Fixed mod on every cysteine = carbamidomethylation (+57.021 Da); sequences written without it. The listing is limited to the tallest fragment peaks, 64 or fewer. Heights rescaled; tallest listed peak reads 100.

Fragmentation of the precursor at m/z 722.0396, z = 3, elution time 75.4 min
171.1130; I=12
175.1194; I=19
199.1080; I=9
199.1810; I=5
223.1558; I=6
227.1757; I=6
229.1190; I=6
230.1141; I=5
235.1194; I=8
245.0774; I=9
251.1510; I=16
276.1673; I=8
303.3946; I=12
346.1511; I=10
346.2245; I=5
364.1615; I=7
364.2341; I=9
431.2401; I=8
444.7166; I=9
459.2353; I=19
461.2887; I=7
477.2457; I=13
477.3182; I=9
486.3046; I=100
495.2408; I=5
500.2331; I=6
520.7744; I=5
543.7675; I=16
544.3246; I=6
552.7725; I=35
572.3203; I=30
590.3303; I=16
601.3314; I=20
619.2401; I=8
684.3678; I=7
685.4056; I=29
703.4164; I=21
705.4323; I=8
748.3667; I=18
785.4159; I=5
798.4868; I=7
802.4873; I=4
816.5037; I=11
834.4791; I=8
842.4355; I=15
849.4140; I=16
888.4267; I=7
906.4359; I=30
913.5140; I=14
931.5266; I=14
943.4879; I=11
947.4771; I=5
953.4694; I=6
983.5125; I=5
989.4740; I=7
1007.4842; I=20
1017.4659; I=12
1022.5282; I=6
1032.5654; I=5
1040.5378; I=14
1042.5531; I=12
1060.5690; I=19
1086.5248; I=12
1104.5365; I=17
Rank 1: EPHLILLDEPTGTM(ox)DPITR [0.99]
Modified residues: oxidation on M14
Formula: C94H154N24O32S
Calculated mass: 2163.0882 Da
Error: +4.1 ppm
Explained intensity: 86%
Labelled peaks:
486.3046 y_4
552.7725 y_10^2+
572.3203 b_5-18
906.4359 y_8
685.4056 b_6-18
703.4164 b_6
1007.4842 y_9
601.3314 y_5
1060.5690 b_9
175.1194 y_1
459.2353 b_4-18
748.3667 y_6
1104.5365 y_10
543.7675 y_10-18^2+
590.3303 b_5
251.1510 internal-HL
849.4140 y_7
842.4355 y_8-64
931.5266 b_8
913.5140 b_8-18
1040.5378 y_10-64
477.2457 b_4
1042.5531 b_9-18
1086.5248 y_10-18
816.5037 b_7
943.4879 y_9-64
346.1511 b_3-18
199.1080 a_2
477.3182 internal-HLIL
364.2341 internal-HLI
444.7166 y_8-18^2+
245.0774 internal-DE
276.1673 y_2
235.1194 internal-PH
619.2401 internal-PTGTM(ox)D
888.4267 b_16^2+
798.4868 b_7-18
684.3678 y_6-64
364.1615 b_3
461.2887 internal-PHLI
989.4740 y_9-18
223.1558 internal-HL-28
229.1190 internal-LD
227.1757 internal-LI
520.7744 y_10-64^2+
199.1810 internal-LI-28
785.4159 y_7-64
495.2408 y_9-18^2+

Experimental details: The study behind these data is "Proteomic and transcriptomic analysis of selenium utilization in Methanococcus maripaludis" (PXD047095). Sample: Methanococcus maripaludis. Sample details: strain: JJ (DSM 2067); genome: CP026606; material: cells; medium: McSe medium. Enzymatic digestion was performed using trypsin. MS2 spectra: HCD, acquired on Q Exactive.